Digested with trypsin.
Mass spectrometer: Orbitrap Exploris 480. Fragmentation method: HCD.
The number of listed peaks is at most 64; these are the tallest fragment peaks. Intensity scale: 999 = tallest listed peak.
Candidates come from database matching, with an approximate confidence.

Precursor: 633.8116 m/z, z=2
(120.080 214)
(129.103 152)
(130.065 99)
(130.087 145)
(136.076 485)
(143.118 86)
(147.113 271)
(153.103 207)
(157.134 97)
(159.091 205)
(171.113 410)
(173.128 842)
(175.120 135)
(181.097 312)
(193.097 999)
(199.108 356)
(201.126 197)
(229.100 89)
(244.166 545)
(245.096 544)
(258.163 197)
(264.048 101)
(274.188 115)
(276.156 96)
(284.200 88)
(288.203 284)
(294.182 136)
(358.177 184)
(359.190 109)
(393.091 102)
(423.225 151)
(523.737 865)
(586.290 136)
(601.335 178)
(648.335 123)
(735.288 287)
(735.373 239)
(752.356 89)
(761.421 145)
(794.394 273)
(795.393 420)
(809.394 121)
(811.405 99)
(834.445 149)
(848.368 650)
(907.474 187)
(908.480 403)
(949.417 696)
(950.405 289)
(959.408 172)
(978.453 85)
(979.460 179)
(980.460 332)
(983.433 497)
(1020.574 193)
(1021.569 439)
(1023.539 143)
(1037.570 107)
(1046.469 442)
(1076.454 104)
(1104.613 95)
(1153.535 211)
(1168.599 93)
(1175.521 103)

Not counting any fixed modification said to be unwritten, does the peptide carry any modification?
Modified: yes (methylthio (MMTS) blocking on C4).

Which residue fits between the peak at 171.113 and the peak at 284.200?
The two peaks differ by 113.087; this matches leucine or isoleucine (L/I), residue mass 113.084.

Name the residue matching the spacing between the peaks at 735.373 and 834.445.
The residue matching the gap of 99.072 is valine (V), residue mass 99.068.

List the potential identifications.
LGIC[Methylthio]VTQFDPK
P(correct): 90%

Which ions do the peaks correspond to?
- 244.166: y2
- 983.433: y8
- 171.113: b2
- 147.113: y1
- 735.373: y6
- 120.080: Imm-F
- 1153.535: y10
- 153.103: b2-H2O
- 129.103: y1-H2O
- 834.445: y7
- 130.087: y1-NH3
- 359.190: y3
- 284.200: b3
- 143.118: a2

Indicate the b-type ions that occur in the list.
b2 and b3.

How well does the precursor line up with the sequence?
theoretical_mz=633.8147; error=-4.9 ppm.

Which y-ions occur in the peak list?
y1, y2, y3, y6, y7, y8 and y10.

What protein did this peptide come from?
Selenocysteine-specific elongation factor (Eefsec, A0A8I6AN39), residues 272 to 282.